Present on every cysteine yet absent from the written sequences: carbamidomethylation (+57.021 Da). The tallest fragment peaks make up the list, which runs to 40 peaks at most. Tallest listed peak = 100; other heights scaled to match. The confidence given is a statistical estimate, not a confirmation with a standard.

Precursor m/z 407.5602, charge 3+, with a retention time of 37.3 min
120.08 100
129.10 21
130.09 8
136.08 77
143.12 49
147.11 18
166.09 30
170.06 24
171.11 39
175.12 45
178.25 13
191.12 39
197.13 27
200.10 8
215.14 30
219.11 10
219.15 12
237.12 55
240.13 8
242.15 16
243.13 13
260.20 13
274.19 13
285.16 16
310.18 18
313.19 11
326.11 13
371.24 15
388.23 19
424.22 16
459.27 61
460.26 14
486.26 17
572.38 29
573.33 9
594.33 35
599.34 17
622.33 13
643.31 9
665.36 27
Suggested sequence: KELDLYANVR, high
PTMs: none | Theoretical neutral mass: 1219.6561 Da | Matched intensity: 30% | Bond coverage: 7 of 9 | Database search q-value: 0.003
Ion assignments:
120.08 100 none
129.10 21 none
130.09 8 none
136.08 77 imm(Y)
143.12 49 none
147.11 18 none
166.09 30 none
170.06 24 none
171.11 39 none
175.12 45 y1
178.25 13 none
191.12 39 none
197.13 27 none
200.10 8 none
215.14 30 none
219.11 10 none
219.15 12 none
237.12 55 none
240.13 8 b2-H2O
242.15 16 none
243.13 13 none
260.20 13 none
274.19 13 y2
285.16 16 internal ANV
310.18 18 none
313.19 11 none
326.11 13 none
371.24 15 b3
388.23 19 y3
424.22 16 none
459.27 61 y4
460.26 14 none
486.26 17 b4
572.38 29 none
573.33 9 none
594.33 35 none
599.34 17 b5
622.33 13 y5
643.31 9 none
665.36 27 none

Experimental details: Sample source (organism): Moorella thermoacetica ATCC 39073. Experimental condition: strain: ATCC 39073. Cleaved with trypsin. Run on Orbitrap Fusion Lumos, fragmented with HCD.